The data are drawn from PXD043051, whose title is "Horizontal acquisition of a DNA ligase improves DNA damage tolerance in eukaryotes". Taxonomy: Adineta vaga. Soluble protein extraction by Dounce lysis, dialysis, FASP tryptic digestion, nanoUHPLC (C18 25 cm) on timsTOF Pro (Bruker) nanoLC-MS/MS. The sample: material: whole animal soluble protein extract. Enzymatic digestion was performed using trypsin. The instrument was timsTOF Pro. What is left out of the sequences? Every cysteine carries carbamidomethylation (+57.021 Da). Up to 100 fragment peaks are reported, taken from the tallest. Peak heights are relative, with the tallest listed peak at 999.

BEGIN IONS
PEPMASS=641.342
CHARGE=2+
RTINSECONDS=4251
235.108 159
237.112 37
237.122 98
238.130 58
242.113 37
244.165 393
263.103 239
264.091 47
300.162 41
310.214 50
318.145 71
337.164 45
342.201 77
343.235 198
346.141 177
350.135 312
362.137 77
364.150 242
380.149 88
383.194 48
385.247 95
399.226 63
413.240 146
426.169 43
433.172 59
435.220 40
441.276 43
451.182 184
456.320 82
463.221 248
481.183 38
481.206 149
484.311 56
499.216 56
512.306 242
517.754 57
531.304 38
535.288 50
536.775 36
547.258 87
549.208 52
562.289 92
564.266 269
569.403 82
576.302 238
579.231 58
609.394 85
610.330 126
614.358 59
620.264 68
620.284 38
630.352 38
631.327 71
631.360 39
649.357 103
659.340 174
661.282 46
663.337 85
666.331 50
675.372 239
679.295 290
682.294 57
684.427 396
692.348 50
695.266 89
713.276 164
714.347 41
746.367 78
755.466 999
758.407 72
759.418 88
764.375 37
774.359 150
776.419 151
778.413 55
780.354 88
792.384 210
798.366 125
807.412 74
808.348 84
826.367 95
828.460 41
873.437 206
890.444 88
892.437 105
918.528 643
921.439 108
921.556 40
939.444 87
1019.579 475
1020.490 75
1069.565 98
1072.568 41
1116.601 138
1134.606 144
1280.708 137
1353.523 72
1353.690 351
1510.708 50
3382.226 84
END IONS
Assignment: FDTYADLLVPK
Assignment confidence: near certain
Could also be: n/a
Elemental formula: C61H92N12O18
Calculated mass: 1280.6653 Da
Stretches of unproven order: P10-K11
Fragment ions: 244.165 y2, 343.235 y3, 456.320 y4, 569.403 y5, 684.427 y6, 755.466 y7, 918.528 y8, 1019.579 y9, 1134.606 y10, 263.103 b2, 364.150 b3, 713.276 b6, 826.367 b7, 939.444 b8, 1116.601 y10-H2O, 346.141 b3-H2O, 695.266 b6-H2O, 808.348 b7-H2O, 921.439 b8-H2O, 235.108 a2, 798.366 a7, 310.214 internal-LVP, 342.201 internal-DLL, 350.135 internal-YAD, 413.240 internal-ADLL, 451.182 internal-DTYA, 463.221 internal-YADL